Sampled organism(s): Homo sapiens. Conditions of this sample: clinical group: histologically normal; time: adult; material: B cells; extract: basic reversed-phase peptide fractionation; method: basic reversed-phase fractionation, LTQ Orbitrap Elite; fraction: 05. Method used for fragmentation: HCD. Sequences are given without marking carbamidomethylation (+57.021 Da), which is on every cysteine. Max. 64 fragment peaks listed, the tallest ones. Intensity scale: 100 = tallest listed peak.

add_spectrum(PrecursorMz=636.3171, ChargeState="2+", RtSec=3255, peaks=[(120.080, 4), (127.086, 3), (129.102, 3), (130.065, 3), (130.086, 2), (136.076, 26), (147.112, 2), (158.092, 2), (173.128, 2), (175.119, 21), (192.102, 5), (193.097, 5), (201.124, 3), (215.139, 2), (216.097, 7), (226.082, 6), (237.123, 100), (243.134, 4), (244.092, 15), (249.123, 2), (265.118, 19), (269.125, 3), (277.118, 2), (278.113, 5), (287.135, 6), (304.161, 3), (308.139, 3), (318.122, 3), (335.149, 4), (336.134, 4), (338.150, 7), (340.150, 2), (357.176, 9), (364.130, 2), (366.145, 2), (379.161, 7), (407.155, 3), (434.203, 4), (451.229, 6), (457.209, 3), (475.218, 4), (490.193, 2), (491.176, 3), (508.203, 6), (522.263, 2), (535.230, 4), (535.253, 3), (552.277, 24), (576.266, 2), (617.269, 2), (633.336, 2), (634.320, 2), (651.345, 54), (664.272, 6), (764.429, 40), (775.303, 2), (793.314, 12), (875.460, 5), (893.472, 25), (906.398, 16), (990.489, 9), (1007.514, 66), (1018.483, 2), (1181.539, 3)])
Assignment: TYNEIVTFER
Confidence: 0.99
Mods: none; Theoretical neutral mass: 1270.6194 Da; Cleavages seen: 8 of 9; Organism: Homo sapiens; Precursor neutral mass: 1270.620 Da; Order not fixed by the main ion series: T1-Y2
Annotation:
120.080: F immonium
136.076: Y immonium
158.092: y1-NH3
173.128: int VT-CO
175.119: y1
201.124: int VT
215.139: int EI-CO
216.097: int NE-CO
226.082: int NE-H2O
237.123: a2
243.134: int EI
244.092: int NE
249.123: int TF
265.118: b2
277.118: int FE
278.113: int YN
287.135: y2-NH3
304.161: y2
357.176: int NEI
379.161: b3
407.155: int YNE
434.203: y3-NH3
451.229: y3
490.193: b4-H2O
491.176: b4-NH3
508.203: b4
535.253: y4-NH3
552.277: y4
633.336: y5-H2O
634.320: y5-NH3
651.345: y5
764.429: y6
875.460: y7-H2O
893.472: y7
990.489: y8-NH3
1007.514: y8